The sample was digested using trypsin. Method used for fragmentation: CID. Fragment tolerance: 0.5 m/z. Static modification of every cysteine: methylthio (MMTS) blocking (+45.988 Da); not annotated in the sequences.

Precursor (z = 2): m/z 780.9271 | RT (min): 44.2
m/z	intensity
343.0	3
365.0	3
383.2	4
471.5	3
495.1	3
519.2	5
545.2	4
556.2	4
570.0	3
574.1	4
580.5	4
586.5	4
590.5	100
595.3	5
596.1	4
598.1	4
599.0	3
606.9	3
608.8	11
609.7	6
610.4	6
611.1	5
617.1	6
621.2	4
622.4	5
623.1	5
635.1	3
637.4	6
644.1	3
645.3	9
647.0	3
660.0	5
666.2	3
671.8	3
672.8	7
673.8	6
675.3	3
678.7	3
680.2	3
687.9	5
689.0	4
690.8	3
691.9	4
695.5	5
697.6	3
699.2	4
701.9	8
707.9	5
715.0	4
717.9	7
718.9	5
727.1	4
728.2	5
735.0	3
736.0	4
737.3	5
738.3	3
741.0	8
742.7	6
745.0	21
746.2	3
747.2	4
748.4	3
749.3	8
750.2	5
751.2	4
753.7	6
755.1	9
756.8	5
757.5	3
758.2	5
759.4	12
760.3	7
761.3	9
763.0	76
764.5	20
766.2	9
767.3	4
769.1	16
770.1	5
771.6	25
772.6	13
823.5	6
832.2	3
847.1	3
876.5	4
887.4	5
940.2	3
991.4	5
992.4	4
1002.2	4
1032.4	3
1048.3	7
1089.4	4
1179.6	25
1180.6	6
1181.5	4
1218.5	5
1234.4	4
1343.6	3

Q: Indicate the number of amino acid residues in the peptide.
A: 15 amino acid residues.

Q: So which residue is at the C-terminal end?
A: That is lysine (K).

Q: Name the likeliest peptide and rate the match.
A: ASLAESDKVTLEVAK, very strong, 99%

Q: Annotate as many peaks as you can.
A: 759.4 (y7+), 645.3 (y12++), 1343.6 (b13+), 771.6 (prec-H2O++), 760.3 (y7+ M+1)